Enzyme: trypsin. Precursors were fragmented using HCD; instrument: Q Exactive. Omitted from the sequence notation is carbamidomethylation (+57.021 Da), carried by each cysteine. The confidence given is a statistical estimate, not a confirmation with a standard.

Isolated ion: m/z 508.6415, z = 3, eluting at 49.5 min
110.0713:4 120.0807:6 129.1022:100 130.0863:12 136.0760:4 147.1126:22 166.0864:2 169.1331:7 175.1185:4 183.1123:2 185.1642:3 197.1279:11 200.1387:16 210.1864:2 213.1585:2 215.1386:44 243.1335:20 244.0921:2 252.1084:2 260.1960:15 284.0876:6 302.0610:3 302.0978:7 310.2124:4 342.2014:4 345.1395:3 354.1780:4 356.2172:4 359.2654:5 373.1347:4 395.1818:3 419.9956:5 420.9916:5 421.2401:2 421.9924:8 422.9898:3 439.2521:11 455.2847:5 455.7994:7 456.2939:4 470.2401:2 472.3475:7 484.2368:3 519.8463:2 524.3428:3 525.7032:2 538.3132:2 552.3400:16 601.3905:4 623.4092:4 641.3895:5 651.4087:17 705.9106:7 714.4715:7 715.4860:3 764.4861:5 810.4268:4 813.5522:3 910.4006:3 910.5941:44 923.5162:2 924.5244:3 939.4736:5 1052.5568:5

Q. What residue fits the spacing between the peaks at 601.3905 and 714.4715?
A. Observed difference: 113.0810. Matching residue: leucine or isoleucine (L/I). Residue mass: 113.0841.

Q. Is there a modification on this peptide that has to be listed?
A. Negative.

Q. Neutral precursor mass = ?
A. By the relation M = (m/z − 1.00728) × 3, M is 1522.903 Da.

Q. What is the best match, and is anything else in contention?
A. IEGDAKPVLELVLK (99%)

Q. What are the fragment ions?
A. y(1)-H2O at 129.1022 | y(1)-NH3 at 130.0863 | y(1) at 147.1126 | internal-PV-CO at 169.1331 | internal-VL-CO at 185.1642 | internal-PV at 197.1279 | internal-AK at 200.1387 | internal-VL at 213.1585 | a(2) at 215.1386 | b(2) at 243.1335 | internal-GDA at 244.0921 | y(2) at 260.1960 | internal-EGD-H2O at 284.0876 | internal-EGD at 302.0978 | internal-PVL at 310.2124 | internal-VLE at 342.2014 | internal-LEL at 356.2172 | y(3) at 359.2654 | internal-EGDA at 373.1347 | internal-PVLE at 439.2521 | internal-VLEL at 455.2847 | y(8)++ at 455.7994 | y(4) at 472.3475 | y(9)++ at 519.8463 | internal-PVLEL at 552.3400 | y(5) at 601.3905 | y(12)++ at 641.3895 | internal-PVLELV at 651.4087 | y(13)++ at 705.9106 | y(6) at 714.4715 | b(8) at 810.4268 | y(8) at 910.5941 | b(9) at 923.5162 | b(9) 13C at 924.5244 | b(10) at 1052.5568